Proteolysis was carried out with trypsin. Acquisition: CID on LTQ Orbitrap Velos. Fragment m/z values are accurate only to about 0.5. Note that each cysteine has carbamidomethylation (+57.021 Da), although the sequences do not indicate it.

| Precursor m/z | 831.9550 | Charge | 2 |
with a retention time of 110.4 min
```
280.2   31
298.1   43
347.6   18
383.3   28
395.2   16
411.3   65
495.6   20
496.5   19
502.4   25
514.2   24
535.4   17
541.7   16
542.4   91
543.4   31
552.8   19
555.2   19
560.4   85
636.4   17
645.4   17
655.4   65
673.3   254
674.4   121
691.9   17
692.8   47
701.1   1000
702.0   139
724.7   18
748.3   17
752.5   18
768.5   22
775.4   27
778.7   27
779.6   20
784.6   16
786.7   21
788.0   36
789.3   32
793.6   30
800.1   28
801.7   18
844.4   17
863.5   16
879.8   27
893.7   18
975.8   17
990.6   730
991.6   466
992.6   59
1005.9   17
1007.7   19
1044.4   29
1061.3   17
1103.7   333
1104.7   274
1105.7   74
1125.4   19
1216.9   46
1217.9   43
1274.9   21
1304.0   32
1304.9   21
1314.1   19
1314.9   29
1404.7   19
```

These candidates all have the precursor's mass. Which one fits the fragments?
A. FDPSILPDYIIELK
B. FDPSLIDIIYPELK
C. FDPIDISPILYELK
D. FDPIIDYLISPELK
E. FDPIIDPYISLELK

The peptide is FDPSILPDYIIELK (A). For the b and y ions, the match counts are 13 for A, 11 for B, 6 for C, 3 for D and 5 for E.

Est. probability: 0.99
Annotated peaks: 502.4 -> y4, 542.4 -> b5-H2O, 543.4 -> b5-H2O isotope, 560.4 -> b5, 655.4 -> b6-H2O, 673.3 -> b6, 674.4 -> b6 isotope, 701.1 -> y12++, 778.7 -> y6, 990.6 -> y8, 991.6 -> y8 isotope, 1103.7 -> y9, 1104.7 -> y9 isotope, 1216.9 -> y10, 1217.9 -> y10 isotope, 1274.9 -> b11, 1304.0 -> y11, 1304.9 -> y11 isotope